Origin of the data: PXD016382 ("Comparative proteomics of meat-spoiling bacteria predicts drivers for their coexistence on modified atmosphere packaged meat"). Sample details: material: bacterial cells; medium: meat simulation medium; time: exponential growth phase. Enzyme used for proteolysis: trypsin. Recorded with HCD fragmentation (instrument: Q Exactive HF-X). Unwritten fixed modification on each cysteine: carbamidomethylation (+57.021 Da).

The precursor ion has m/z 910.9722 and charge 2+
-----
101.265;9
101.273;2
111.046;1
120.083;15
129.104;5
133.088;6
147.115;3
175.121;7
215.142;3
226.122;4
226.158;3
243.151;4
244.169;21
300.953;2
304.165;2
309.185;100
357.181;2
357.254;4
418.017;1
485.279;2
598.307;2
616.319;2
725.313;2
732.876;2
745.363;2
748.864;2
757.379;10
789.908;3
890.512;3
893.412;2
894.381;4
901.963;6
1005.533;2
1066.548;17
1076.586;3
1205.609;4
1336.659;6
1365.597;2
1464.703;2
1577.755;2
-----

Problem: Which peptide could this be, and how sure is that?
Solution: EINKMEADGTFEVLPK
Chance of being right: 99%

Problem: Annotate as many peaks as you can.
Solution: 244.169: y2 | 120.083: imm(F) | 901.963: prec-18(2+) | 1336.659: y12 | 129.104: y1-18 | 357.254: y3 | 1205.609: y11 | 890.512: y8 | 226.158: y2-18 | 215.142: a2 | 1076.586: y10 | 789.908: y14(2+) | 147.115: y1 | 616.319: b5 | 745.363: b6 | 1464.703: b13 | 1577.755: b14 | 1005.533: y9 | 357.181: b3 | 485.279: b4 | 598.307: b5-18 | 732.876: y13(2+) | 1365.597: b12

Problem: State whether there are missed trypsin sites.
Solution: The number of missed sites is 1: after K4.

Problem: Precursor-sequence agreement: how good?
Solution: The calculated m/z equals 910.9586; accordingly, the error equals +15.0 ppm.